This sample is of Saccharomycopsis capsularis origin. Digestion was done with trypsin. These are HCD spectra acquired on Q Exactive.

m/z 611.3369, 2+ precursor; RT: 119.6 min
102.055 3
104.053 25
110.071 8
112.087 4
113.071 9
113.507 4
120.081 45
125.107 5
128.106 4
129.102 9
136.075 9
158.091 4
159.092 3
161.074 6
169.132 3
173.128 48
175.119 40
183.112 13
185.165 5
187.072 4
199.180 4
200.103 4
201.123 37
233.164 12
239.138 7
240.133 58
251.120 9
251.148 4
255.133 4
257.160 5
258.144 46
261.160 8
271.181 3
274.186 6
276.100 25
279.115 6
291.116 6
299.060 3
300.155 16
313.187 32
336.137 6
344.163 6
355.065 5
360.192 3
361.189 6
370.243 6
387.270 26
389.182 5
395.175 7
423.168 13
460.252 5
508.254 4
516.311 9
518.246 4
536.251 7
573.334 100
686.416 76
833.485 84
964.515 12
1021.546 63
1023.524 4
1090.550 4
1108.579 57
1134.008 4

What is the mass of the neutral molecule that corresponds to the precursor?
The value is 1220.659 Da, the product of (m/z − 1.00728) and 2.

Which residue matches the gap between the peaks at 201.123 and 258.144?
The separation is 57.021, consistent with glycine (G) at residue mass 57.021.

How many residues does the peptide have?
Peptide length = 11 residues.

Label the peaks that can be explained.
y1 +R (175.12); y2 +V (274.19); y3 +I (387.27); y4 +E (516.31); y5 +G (573.33); y6 +L (686.42); y7 +F (833.49); y8 +M (964.52); y9 +G (1021.55); y10 +S (1108.58); b2 +IS (201.12); b3 +G (258.14); b4 +M (389.18); b5 +F (536.25); y1-NH3 (158.09); y2-NH3 (257.16); y3-NH3 (370.24); b2-H2O (183.11); b3-H2O (240.13); b5-H2O (518.25); a2 (173.13); a4 (361.19); a5 (508.25); GE internal (187.07); FL-CO internal (233.16); MF-CO internal (251.12); FL internal (261.16); SGM internal (276.10); MF internal (279.12); LGE internal (300.16); GMF internal (336.14); SGMF internal (423.17); imm E (102.06); imm M (104.05); imm R-NH3 (112.09); imm F (120.08)

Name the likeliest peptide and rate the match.
ISGMFLGEIVR (secure, 99%)

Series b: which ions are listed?
b2, b3, b4 and b5.

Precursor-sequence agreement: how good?
By calculation the m/z is 611.3366, which means an error of +0.4 ppm.